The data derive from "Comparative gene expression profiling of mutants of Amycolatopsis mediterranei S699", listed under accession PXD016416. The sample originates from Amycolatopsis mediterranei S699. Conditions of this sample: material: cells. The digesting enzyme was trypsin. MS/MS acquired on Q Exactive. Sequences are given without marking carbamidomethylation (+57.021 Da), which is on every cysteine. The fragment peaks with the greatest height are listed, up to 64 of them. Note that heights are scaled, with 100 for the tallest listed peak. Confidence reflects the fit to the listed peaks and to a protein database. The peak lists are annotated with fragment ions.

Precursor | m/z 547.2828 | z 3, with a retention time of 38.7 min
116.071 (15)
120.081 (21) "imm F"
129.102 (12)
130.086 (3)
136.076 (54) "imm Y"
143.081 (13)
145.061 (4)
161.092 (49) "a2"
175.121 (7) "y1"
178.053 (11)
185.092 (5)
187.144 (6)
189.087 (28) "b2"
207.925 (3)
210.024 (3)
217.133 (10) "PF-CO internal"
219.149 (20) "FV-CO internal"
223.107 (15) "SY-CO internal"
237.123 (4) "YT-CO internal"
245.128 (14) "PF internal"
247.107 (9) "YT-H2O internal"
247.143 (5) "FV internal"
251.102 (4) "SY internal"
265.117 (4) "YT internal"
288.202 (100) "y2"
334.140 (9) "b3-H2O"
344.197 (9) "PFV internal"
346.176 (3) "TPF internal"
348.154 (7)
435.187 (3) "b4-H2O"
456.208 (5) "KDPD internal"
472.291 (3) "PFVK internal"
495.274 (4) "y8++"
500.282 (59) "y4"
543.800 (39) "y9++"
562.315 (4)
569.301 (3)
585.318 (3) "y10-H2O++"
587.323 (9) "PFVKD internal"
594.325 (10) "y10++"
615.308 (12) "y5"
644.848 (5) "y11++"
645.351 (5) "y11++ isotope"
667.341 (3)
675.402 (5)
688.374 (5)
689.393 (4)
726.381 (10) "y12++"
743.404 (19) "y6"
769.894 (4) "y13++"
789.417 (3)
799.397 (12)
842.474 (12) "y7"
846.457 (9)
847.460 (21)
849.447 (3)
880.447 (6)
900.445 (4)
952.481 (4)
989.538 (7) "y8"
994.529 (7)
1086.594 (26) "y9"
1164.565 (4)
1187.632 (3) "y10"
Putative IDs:
1. TSYTTPFVKDPDLR, probability 0.99
Molecular formula: C74H114N18O24 | Calculated monoisotopic mass: 1638.8253 Da | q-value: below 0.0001 | From protein: Phosphoserine aminotransferase (serC, A0A9R0P6B8) | Measured neutral mass: 1638.827 Da | Residues whose order the peaks leave open: P11-D12